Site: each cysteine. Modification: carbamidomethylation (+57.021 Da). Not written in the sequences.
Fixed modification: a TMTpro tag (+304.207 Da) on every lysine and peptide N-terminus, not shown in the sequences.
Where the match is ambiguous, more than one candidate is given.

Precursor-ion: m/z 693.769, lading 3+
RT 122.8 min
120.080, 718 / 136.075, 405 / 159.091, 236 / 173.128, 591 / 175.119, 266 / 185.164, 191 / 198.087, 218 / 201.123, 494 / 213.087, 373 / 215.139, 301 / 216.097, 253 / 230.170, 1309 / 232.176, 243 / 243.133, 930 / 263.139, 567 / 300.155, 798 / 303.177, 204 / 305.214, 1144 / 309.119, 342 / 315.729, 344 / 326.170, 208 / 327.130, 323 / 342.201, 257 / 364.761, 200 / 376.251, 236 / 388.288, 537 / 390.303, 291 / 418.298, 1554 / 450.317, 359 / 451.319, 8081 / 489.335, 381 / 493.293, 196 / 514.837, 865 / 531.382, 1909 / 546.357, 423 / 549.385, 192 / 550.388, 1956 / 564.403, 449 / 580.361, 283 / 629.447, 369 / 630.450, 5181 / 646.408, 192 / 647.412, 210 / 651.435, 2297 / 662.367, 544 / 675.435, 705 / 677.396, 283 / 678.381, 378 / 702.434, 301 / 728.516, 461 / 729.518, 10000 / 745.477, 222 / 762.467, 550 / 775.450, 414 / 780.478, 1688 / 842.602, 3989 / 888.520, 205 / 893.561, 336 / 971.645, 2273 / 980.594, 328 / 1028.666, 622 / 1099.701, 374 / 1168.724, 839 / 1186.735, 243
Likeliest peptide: LIVVLEGASLETVK
Conf.: 0.99
Modifications: only the fixed ones
Calculated monoisotopic mass: 2078.2848 Da
Matched intensity: 77%
Backbone bonds with an ion: 13 of 13
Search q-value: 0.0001
Source protein: Ribosomal RNA small subunit methyltransferase NEP1 (Emg1, O35130)
Observed mass: 2078.285 Da
Order taken from the database: none
Peak annotations:
internal SL-28	173.13
internal GAS-18	198.09
internal SL	201.12
internal LE-28	215.14
internal GAS	216.10
internal LE	243.13
internal LEG	300.16
tag ion	305.21
internal VLE	342.20
a1	390.30
b1	418.30
y1	451.32
b2	531.38
y2	550.39
b3	630.45
y3	651.44
b4	729.52
y4-18	762.47
y4	780.48
b5	842.60
y5	893.56
b6	971.65
y6	980.59
b7	1028.67
b8	1099.70
b9-18	1168.72
b9	1186.74

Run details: Sample species: Mus musculus. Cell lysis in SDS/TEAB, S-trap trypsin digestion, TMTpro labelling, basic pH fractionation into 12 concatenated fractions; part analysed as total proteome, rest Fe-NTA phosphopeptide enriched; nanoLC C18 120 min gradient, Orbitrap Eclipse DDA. Sample conditions: material: chondrocytes; extract: total protein (unenriched); fraction: 04. The proteins underwent trypsin digestion.